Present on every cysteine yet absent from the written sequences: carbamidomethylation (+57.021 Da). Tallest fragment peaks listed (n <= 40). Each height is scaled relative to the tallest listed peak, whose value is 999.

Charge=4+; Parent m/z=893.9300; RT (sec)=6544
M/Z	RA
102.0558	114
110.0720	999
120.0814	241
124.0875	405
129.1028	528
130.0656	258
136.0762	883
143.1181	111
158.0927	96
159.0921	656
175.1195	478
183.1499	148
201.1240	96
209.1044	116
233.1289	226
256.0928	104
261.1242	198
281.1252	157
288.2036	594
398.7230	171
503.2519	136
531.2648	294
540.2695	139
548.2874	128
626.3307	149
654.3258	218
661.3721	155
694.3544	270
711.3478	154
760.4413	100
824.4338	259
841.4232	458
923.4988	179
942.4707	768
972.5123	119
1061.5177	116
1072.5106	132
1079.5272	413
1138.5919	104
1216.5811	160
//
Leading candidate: KYPIEHGIVTN(+0.98)WDDMEKIWHHTFYNELR
Chance of being right: 0.80
Other contenders: KYPIEHGIVTNWDDMEKIWHHTFYNELR isolated at M+1 [0.05]
Observed mass: 3571.691 Da
Explained peaks, taking the likeliest candidate: 102.06 (imm(E)), 110.07 (imm(H)), 120.08 (imm(F)), 136.08 (imm(Y)), 158.09 (y1-NH3+), 159.09 (imm(W)), 175.12 (y1+), 201.12 (internal-VT), 233.13 (internal-YP-CO), 261.12 (internal-YP), 288.20 (y2+), 503.25 (internal-YPIE), 531.26 (y8-H2O++), 540.27 (y8++), 694.35 (y5+), 841.42 (y6+), 942.47 (y7+), 1061.52 (y8-H2O+), 1079.53 (y8+), 1216.58 (y9+)

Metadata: In terms of species, the sample is from Homo sapiens. Experimental condition: material: peripheral blood mononuclear cells; treatment: untreated control; extract: nuclear proteins; method: Q Exactive LC-MS/MS. Frag. method: HCD.